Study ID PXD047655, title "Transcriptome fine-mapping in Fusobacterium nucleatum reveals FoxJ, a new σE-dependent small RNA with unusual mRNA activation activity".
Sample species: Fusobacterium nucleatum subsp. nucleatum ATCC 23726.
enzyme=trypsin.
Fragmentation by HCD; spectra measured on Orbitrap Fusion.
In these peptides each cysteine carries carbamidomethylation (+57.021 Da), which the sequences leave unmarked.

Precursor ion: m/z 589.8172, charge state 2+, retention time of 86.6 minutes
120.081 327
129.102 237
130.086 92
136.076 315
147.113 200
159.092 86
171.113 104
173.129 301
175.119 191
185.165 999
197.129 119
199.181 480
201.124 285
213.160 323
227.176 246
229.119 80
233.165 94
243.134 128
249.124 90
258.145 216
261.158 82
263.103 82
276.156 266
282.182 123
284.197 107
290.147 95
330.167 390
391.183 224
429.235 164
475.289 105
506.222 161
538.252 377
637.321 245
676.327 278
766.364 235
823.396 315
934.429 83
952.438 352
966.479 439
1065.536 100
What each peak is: y1 = 147.113; y2 = 276.156; y3 = 391.183; y4 = 538.252; y5 = 637.321; y6 = 766.364; y8 = 966.479; b2 = 213.160; y1-H2O = 129.102; y1-NH3 = 130.086; y2-H2O = 258.145; b3-H2O = 282.182; a2 = 185.165; internal SI-CO = 173.129; internal SI = 201.124; internal EV = 229.119; internal IE = 243.134; internal FD = 263.103; internal SIE = 330.167; internal VSIE = 429.235; imm(F) = 120.081
Likeliest peptide: IVSIEVFDEK
Probability correct: 99%
Chemical formula: C54H87N11O18 | Theoretical neutral mass: 1177.6231 Da | Matched intensity: 63% | Bonds covered: 7 of 9 | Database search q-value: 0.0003 | Source protein: UDP-N-acetylenolpyruvoylglucosamine reductase (murB, D5RBB0) | Residues: 134-143 | Organism: Fusobacterium nucleatum | Precursor neutral mass: 1177.620 Da | Residues the ladder does not order: I1-V2, S3-I4